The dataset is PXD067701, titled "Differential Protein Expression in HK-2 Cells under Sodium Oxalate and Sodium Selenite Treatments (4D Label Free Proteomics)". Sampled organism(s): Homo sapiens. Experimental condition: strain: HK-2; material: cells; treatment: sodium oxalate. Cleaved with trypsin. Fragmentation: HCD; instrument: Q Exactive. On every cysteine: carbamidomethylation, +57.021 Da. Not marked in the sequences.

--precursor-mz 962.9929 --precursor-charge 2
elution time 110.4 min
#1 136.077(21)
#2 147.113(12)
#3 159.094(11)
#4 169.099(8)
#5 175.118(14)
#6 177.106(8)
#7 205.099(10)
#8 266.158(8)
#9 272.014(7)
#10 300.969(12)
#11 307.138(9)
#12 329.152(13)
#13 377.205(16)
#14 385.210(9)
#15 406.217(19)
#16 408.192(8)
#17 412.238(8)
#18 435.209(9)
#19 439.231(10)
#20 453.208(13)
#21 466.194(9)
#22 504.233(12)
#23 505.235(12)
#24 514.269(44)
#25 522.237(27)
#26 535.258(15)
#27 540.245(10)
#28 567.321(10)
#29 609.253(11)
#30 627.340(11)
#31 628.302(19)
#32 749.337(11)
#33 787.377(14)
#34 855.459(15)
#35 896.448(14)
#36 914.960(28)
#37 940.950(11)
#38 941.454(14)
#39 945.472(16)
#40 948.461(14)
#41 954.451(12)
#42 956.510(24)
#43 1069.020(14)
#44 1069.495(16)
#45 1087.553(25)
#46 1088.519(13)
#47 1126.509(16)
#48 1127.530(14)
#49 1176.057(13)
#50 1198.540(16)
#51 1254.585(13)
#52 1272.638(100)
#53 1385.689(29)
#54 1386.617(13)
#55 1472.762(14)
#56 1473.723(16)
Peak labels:
1272.638,y11
514.269,y4
1385.689,y12
522.237,b5-H2O
1087.553,y9
956.510,y8
628.302,y11-NH3^2
377.205,y3
855.459,y7
1472.762,y13
453.208,b4
147.113,y1
954.451,p-NH3^2
627.340,y5
540.245,b5
205.099,b2
435.209,b4-H2O
Peptide call: GFFTSIGQMTDLIHTEK
ID confidence: 99%
Formula: C86H133N21O27S | Mass error: +16.2 ppm | Intensity explained: 44% | Backbone bonds with an ion: 11 of 16 | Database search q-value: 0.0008 | Taxon: Homo sapiens